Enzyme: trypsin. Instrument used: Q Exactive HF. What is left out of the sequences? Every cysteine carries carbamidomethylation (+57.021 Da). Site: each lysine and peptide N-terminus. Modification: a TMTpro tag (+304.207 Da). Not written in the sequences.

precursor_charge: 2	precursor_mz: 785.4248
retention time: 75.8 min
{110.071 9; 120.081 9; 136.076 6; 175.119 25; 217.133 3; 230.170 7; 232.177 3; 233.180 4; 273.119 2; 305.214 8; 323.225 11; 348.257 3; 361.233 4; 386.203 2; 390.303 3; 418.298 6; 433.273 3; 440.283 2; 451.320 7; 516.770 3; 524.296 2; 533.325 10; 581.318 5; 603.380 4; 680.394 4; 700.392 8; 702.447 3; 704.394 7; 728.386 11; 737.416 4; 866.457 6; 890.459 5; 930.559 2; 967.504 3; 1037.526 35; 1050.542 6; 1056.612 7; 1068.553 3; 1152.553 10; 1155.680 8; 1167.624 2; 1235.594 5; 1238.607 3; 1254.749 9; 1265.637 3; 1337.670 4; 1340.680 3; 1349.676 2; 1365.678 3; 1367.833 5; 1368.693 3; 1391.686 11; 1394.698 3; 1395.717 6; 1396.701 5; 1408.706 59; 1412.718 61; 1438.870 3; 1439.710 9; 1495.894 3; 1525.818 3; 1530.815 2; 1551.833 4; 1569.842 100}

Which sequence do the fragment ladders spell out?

Since the precursor at m/z 785.4248 has charge 2+, its neutral mass is 1568.835 Da.

y ladder from the C-terminus, baseline water + proton = 19.018:
y1 175.119: +156.101 = R
y? 704.394: +529.275 = a gap, not read here
y? 890.459: +186.065 = a gap that may be W, or A + D, or E + G (this step gives no order)
y? 1037.526: +147.067 = F
y? 1152.553: +115.027 = D
Going from the last y ion to the whole peptide (MH+): 417.29 = L/I with the terminal +304.21

b series, N-terminal end first, starting from the mass of a proton (1.007):
b1 418.298: +417.291 = L/I with the terminal +304.21
b2 533.325: +115.027 = D
b3 680.394: +147.069 = F
b4 737.416: +57.022 = G
b5 866.457: +129.041 = E
b6 967.504: +101.047 = T
b7 1068.553: +101.049 = T
b8 1167.624: +99.071 = V
Beyond the last b ion, up to the whole peptide (MH+, less water): 384.21 = a gap, not read here

Joining the ladders at b 1167.624 and y 175.119: 228.11 = a gap that may be D + L/I, or E + V, or M + P (this step gives no order)

From these steps alone: LDFGETTV(228.11 Da)R. Each L may be isoleucine.

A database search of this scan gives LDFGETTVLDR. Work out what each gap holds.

228.11 Da is LD, whose residues add up to 228.111.
Calculated mass 1568.837 Da; observed 1568.835 Da.

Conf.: almost certain, 99%
Ion assignments: 120.081 [Imm-F], 175.119 [y1], 273.119 [y2-NH3], 305.214 [whole tag], 386.203 [y3-NH3], 390.303 [a1], 418.298 [b1], 533.325 [b2], 680.394 [b3], 704.394 [y6], 737.416 [b4], 866.457 [b5], 890.459 [y8], 967.504 [b6], 1037.526 [y9], 1050.542 [b7-H2O], 1068.553 [b7], 1152.553 [y10], 1167.624 [b8], 1569.842 [p]